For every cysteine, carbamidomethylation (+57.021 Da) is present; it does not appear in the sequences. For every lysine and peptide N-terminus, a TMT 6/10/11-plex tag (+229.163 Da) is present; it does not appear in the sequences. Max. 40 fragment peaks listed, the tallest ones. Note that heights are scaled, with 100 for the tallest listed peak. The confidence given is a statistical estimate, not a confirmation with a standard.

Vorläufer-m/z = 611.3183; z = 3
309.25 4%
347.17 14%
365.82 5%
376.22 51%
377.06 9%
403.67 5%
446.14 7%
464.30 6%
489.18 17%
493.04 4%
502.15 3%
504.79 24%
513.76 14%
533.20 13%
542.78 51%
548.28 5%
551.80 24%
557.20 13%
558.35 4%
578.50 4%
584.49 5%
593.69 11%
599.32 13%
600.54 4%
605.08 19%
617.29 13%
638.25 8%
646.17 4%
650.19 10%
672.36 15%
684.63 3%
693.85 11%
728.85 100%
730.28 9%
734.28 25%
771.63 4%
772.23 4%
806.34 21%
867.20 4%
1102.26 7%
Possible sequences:
  DLVPGDTVCLSVGDR | 0.90
Mods: only the fixed ones
Molecular formula: C74[13C]4H131N20[15N]O27S
Calculated mass: 1830.9349 Da
Precursor error: -1.0 ppm
Intensity explained: 34%
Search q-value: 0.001
Neutral mass: 1830.933 Da
Order taken from the database: D1-V3, P4-T7, G13-R15
Assigned peaks: b12-18^2 = 734.28; b8-18^2 = 504.79; y7 = 806.34; b8^2 = 513.76; y3 = 347.17; b3 = 557.20; y5 = 533.20; b9^2 = 593.69; b11^2 = 693.85; b10^2 = 650.19; y12^2 = 638.25; y4 = 446.14; b7^2 = 464.30; y7^2 = 403.67; y6 = 646.17; b3 13C = 558.35

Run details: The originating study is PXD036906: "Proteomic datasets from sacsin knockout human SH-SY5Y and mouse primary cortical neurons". The material is from Mus musculus. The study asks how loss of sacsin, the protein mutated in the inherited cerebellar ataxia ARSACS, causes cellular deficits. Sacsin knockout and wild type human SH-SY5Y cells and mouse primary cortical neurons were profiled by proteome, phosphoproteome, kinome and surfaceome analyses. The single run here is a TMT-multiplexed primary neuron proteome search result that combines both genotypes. The protease here was trypsin. Fragmentation was done with CID. MS2 resolution: low (0.5 m/z tolerance).